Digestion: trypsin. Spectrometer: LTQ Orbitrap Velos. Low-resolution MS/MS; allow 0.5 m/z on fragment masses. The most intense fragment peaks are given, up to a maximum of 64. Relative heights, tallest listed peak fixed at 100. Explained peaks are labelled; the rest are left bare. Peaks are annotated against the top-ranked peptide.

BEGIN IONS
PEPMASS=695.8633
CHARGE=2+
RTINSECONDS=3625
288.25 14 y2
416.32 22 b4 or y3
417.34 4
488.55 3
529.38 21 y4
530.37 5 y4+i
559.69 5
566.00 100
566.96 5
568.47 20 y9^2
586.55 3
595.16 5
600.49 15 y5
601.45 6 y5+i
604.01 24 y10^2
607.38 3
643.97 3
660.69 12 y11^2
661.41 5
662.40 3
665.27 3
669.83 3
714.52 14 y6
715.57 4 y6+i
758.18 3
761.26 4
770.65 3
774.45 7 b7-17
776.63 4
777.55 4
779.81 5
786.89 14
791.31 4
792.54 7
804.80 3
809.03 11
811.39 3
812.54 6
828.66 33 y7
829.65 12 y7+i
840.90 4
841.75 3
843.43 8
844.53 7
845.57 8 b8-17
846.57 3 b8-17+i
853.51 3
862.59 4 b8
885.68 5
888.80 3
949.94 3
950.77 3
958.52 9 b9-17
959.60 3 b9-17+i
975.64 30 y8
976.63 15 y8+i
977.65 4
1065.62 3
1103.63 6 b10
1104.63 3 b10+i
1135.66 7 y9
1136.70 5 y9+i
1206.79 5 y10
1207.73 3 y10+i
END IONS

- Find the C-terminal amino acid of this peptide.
  Arginine (R)

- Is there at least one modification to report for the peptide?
  Yes, it has carbamidomethylation on C4.

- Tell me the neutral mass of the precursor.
  M = (m/z − 1.00728) × 2 = 1389.712 Da.

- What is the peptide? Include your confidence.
  ALAC(+57.02)FNNALQLR
How sure: confident

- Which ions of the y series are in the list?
  y2, y4, y5, y6, y7, y8, y9, y10 and y11.